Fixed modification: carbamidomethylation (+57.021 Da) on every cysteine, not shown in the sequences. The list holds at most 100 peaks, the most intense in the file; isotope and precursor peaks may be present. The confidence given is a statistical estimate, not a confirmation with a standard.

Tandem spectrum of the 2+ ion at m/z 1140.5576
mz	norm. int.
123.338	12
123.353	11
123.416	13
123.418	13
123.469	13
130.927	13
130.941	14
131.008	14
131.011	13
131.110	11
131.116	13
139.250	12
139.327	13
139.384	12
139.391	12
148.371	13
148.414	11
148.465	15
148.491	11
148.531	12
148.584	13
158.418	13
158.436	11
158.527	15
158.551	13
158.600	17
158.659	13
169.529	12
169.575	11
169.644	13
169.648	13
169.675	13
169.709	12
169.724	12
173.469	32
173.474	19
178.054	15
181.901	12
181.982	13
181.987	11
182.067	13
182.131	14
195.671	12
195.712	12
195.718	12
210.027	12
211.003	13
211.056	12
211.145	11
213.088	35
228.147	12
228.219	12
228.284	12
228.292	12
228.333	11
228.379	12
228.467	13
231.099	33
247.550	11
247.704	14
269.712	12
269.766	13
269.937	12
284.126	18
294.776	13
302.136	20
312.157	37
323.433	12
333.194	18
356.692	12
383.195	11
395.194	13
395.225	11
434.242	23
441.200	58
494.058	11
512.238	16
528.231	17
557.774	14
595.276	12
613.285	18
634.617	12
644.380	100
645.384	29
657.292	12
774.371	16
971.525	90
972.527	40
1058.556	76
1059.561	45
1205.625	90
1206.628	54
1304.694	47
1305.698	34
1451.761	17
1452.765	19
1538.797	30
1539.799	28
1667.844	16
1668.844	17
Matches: {"TEAPDVESFVFSPTEPLTWK": 0.99}
Modifications: none
Formula: C106H154N22O34
Calculated mass: 2279.0998 Da
Explained intensity: 53%
Bonds covered: 12 of 19
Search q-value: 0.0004
Neutral mass: 2279.101 Da
Residues the ladder does not order: T1-E2, P4-V6, P13-E15, P16-L17, W19-K20
Peak identities: 644.380 [y5], 971.525 [y8], 1205.625 [y10], 1058.556 [y9], 441.200 [int(PDVE)], 1206.628 [y10 isotope], 1304.694 [y11], 1059.561 [y9 isotope], 972.527 [y8 isotope], 312.157 [int(PDV)], 213.088 [b2-H2O], 1305.698 [y11 isotope], 231.099 [b2], 1538.797 [y13], 645.384 [y5 isotope], 1539.799 [y13 isotope], 434.242 [y3], 302.136 [b3], 1452.765 [y12 isotope], 333.194 [y2], 284.126 [b3-H2O], 613.285 [b6], 1451.761 [y12], 1668.844 [y14 isotope], 528.231 [int(PDVES)], 1667.844 [y14], 595.276 [b6-H2O], 383.195 [int(APDV)]

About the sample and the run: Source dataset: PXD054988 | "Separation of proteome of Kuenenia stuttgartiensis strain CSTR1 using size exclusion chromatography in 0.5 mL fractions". Sample: Candidatus Kuenenia stuttgartensis. The sample: run type: fraction series; strain: CSTR1; material: cell extract; extract: size exclusion fraction F18 (0.5 mL); fraction: F18. Protease: trypsin. The spectra come from Orbitrap Fusion, and fragmentation was by HCD.